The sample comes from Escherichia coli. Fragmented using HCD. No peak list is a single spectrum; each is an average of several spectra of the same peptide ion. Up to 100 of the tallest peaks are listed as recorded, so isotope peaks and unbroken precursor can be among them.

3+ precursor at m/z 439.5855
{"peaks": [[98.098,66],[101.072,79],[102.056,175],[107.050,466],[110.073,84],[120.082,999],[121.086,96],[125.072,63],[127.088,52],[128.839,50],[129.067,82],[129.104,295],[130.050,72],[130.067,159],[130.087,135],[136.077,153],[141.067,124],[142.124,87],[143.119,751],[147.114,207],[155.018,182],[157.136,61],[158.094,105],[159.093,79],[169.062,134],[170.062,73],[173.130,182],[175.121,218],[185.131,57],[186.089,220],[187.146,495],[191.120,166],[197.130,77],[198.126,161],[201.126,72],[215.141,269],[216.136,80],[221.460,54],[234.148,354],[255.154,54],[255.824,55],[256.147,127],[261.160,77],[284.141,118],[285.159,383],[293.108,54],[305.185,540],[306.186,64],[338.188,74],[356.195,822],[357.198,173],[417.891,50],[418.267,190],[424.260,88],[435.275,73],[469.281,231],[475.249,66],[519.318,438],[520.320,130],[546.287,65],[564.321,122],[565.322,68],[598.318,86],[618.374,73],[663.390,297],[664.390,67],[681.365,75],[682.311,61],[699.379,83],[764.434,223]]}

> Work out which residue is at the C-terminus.
Lysine, written K.

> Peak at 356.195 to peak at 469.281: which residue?
That is a gap of 113.086, so it matches leucine or isoleucine (L/I) (residue mass 113.084).

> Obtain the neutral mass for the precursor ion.
Result 1315.735 Da; calc: (m/z − 1.00728) × 3.

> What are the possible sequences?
{"(+57.02)-INALETVTIASK": 0.99}

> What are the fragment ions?
imm(E)	102.06
y1-H2O	129.10
y1-NH3	130.09
a1	143.12
y1	147.11
y4-NH3(2+)	201.13
y2-H2O	216.14
y2	234.15
b2	285.16
y3	305.19
y3 13C	306.19
b3-H2O	338.19
b3	356.20
b3 13C	357.20
y4	418.27
b4	469.28
y5	519.32
y5 13C	520.32
b5	598.32
y6	618.37
b6-H2O	681.37
b6	699.38

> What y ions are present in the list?
y1, y2, y3, y4, y5 and y6.

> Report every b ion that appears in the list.
b2, b3, b4, b5 and b6.

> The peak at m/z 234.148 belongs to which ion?
Peak at m/z 234.148, assigned y2: the last 2 residues (SK), charge 1+.

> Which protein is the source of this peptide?
Large ribosomal subunit protein bL9 (rplI, P0A7R1), residues 72 to 83.